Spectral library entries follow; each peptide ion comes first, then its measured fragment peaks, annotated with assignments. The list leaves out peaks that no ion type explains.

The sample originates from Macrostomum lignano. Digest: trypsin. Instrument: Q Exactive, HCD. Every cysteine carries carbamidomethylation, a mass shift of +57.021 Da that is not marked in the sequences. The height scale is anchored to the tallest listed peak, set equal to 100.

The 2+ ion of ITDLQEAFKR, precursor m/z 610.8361
101.071 22 immonium Q
120.081 100 immonium F
175.119 89 y1
187.144 73 a2
197.129 21 b2-H2O
215.140 39 b2
312.155 41 b3-H2O
330.166 57 b3
446.255 30 y7++
450.281 17 y3
503.770 22 y8++
521.319 54 y4
554.293 35 y9++
650.364 54 y5
761.392 17 y6-NH3
778.423 48 y6
891.506 39 y7
1006.533 61 y8
1107.578 26 y9
Conf.: very strong, 99%

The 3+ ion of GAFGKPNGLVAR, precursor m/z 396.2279
101.072 39 a2
112.087 2 immonium R-NH3
120.081 100 immonium F
129.066 11 b2
143.118 4 internal GL-CO
158.092 5 y1-NH3
171.113 2 internal GL
172.072 1 internal NG
175.119 24 y1
186.124 34 internal GK
212.103 6 internal PN
229.130 4 y2-NH3
246.156 8 y2
269.125 6 internal PNG
333.191 2 internal FGK
345.225 15 y3
355.203 2 y7-NH3++
363.716 16 y7++
382.208 3 internal PNGL
427.764 4 y8++
456.275 3 y9++
458.307 2 y4
515.331 9 y5
612.349 2 y6-NH3
629.374 9 y6
709.400 5 y7-NH3
726.426 53 y7
Conf.: very strong, 99%

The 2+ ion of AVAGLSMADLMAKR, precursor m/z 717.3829
101.072 12 internal AG-CO
129.066 11 internal AG
143.118 100 a2
171.113 69 b2
175.119 52 y1
183.113 10 internal LS-H2O
200.139 7 internal AK
201.124 15 internal LS
228.134 19 internal VAG
240.134 10 internal GLS-H2O
242.150 28 b3
258.144 9 internal GLS
271.176 10 a4
299.172 35 b4
329.181 7 internal AGLS
341.218 7 internal VAGL
374.252 14 y3
468.243 9 y8++
505.291 12 y4
511.760 12 y9++
596.810 10 y11++
618.376 38 y5
632.328 8 y12++
733.402 22 y6
804.440 44 y7
935.482 31 y8
1022.512 76 y9
1135.591 11 y10
1192.617 26 y11
1263.653 28 y12
Conf.: very strong, 99%